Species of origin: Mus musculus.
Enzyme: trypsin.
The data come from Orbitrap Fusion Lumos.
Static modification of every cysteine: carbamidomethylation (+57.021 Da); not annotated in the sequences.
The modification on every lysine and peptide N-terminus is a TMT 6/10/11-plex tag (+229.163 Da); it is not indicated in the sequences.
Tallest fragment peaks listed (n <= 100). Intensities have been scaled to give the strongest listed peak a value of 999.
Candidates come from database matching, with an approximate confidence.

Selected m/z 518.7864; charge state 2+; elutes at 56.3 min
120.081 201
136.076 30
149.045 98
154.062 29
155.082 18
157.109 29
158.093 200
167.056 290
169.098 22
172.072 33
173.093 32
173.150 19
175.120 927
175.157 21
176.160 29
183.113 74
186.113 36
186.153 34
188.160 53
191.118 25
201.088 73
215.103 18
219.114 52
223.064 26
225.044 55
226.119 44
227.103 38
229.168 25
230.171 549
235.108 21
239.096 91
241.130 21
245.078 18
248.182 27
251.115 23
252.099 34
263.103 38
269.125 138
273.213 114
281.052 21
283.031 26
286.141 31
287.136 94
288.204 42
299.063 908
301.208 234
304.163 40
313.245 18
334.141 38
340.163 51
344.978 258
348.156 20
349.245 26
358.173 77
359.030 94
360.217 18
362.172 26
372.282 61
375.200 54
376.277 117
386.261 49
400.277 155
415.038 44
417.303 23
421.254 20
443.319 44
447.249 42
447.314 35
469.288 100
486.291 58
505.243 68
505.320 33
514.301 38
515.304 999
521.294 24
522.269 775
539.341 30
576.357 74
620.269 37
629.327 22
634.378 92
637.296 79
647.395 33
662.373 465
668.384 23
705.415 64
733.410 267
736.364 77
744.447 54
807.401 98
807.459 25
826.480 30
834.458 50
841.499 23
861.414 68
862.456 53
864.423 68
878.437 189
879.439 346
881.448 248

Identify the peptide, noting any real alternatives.
AVDFAER (prob. 0.99)

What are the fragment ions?
y1 = 175.120, y2 = 304.163, y3 = 375.200, y4 = 522.269, y5 = 637.296, y6 = 736.364, b1 = 301.208, b2 = 400.277, b3 = 515.304, b4 = 662.373, b5 = 733.410, b6 = 862.456, y1-H2O = 157.109, y1-NH3 = 158.093, y2-NH3 = 287.136, y3-NH3 = 358.173, y4-NH3 = 505.243, y5-NH3 = 620.269, a1 = 273.213, a2 = 372.282, a4 = 634.378, a5 = 705.415, a6 = 834.458, int(AE-CO) = 173.093, int(FA-CO) = 191.118, int(AE) = 201.088, int(VD) = 215.103, int(FA) = 219.114, int(DF-CO) = 235.108, int(DF) = 263.103, int(DFA) = 334.141, int(FAE) = 348.156, int(VDF) = 362.172, Imm-F = 120.081, cleaved tag = 230.171

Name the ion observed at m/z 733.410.
The ion observed at m/z 733.410 is b5. It represents the first 5 residues (AVDFA), charge 1+.